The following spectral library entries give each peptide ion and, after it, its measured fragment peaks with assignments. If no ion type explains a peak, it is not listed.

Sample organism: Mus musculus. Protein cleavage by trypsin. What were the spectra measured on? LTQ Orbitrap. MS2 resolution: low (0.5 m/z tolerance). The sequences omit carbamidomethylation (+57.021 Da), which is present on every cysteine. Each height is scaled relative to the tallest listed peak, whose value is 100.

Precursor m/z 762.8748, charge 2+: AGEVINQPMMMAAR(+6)
"323.3","5" "y3"
"357.1","6" "b4"
"454.3","9" "y4"
"470.3","8" "b5"
"584.5","5" "b6"
"585.3","6" "y5"
"634.5","4" "y11^2+"
"694.4","4" "b7-H2O"
"695.4","28" "b7-NH3"
"712.4","17" "b7"
"754.2","9" "prec-H2O^2+"
"809.5","3" "b8"
"813.4","100" "y7"
"940.6","4" "b9"
"941.6","19" "y8"
"1053.5","3" "b10-H2O"
"1055.6","60" "y9"
"1071.5","5" "b10"
"1168.7","23" "y10"
"1202.5","5" "b11"
"1344.6","3" "b13"
Assignment confidence: near certain, 99%

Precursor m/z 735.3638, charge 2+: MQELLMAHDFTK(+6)
"389.2","15" "b3"
"502.3","13" "b4"
"516.4","27" "y4"
"606.0","15" "y10^2+"
"653.4","40" "y5"
"724.4","62" "y6"
"726.4","40" "prec-H2O^2+"
"855.4","100" "y7"
"954.5","22" "b8"
"968.5","57" "y8"
"1069.5","30" "b9"
"1081.6","40" "y9"
"1210.5","64" "y10"
"1216.5","19" "b10"
"1317.5","18" "b11"
Assignment confidence: near certain, 99%